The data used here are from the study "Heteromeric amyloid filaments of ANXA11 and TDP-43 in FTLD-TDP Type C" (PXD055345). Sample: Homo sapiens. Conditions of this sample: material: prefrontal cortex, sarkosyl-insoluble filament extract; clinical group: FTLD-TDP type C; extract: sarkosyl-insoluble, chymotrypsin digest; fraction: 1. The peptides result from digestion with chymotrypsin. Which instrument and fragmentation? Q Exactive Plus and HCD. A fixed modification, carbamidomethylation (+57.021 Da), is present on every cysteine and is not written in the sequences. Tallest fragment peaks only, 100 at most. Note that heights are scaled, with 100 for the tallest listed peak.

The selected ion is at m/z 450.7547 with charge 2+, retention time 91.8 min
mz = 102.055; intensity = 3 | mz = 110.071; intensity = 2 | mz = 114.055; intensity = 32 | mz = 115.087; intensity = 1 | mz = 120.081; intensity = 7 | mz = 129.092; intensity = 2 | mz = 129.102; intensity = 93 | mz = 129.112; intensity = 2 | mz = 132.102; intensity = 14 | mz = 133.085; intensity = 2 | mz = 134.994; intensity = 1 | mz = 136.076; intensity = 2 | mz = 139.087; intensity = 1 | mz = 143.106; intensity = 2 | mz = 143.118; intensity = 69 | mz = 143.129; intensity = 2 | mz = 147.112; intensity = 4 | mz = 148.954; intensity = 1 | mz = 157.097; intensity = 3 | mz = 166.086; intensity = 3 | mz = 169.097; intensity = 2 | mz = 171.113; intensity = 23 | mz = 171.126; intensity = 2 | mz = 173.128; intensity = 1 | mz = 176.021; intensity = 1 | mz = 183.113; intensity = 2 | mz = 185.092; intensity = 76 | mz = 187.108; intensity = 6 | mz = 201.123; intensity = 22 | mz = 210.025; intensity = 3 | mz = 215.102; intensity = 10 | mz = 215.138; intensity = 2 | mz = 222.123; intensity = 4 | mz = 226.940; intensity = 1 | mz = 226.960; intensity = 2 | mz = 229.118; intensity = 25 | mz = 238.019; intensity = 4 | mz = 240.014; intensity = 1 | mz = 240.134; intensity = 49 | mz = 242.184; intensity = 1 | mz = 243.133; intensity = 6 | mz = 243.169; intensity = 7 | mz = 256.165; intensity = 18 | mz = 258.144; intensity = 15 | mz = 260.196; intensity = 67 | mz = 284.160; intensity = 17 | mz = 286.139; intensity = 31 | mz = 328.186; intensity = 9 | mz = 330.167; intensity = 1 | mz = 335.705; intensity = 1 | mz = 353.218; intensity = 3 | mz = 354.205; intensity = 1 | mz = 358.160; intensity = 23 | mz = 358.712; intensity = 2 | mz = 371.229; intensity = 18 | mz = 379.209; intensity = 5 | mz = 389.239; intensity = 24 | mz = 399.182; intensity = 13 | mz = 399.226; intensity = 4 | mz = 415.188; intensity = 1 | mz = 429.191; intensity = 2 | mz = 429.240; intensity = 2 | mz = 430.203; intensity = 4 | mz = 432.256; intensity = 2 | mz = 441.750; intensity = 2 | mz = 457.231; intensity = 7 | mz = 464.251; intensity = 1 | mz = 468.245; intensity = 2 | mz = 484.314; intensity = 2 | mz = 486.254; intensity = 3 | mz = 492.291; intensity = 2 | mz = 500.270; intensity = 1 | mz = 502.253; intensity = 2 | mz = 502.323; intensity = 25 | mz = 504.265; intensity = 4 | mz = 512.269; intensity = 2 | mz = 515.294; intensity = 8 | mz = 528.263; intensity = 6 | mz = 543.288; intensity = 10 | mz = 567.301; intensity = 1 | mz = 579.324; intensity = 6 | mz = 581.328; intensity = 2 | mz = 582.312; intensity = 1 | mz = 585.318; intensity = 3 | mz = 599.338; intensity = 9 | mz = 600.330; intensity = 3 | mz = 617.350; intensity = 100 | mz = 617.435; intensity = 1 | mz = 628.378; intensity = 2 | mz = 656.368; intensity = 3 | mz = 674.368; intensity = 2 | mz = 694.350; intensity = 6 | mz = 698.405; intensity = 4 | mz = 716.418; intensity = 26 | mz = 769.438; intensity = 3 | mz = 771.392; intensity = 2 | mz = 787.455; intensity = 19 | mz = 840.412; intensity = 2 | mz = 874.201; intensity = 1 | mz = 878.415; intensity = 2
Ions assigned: y1 +L at 132.102, y2 +K at 260.196, y3 +E at 389.239, y4 +L at 502.323, y5 +D at 617.350, y6 +V at 716.418, y6^2 at 358.712, y7 +A at 787.455, b1 +(+42.01)-A at 114.055, b2 +A at 185.092, b3 +V at 284.160, b5 +DL at 512.269, y2-H2O at 242.184, y2-NH3 at 243.169, y3-H2O at 371.229, y4-H2O at 484.314, y5-H2O at 599.338, y6-H2O at 698.405, y7-H2O at 769.438, a2 at 157.097, a3 at 256.165, precursor-H2O^2 at 441.750, internal AV-CO at 143.118, internal AV at 171.113, internal VD-CO at 187.108, internal DL-CO at 201.123, internal VD at 215.102, internal LE-CO at 215.138, internal DL at 229.118, internal EK-H2O at 240.134, internal LE at 243.133, internal EK at 258.144, internal AVD at 286.139, internal VDL at 328.186, internal DLE at 358.160, internal AVDL at 399.226, internal VDLE at 457.231, internal DLEK at 486.254, imm. E at 102.055
ID: (+42.01)-AAVDLEKL [99%]
Modified residues: acetylation on the N-terminus
Chemical formula: C40H69N9O14
Share of listed intensity explained: 75%
Cleavages seen: 7 of 7
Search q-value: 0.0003
Protein: ATP-dependent 6-phosphofructokinase, liver type (PFKL, P17858)
Protein positions: 2-9
Precursor neutral mass: 899.495 Da
Stretches of unproven order: none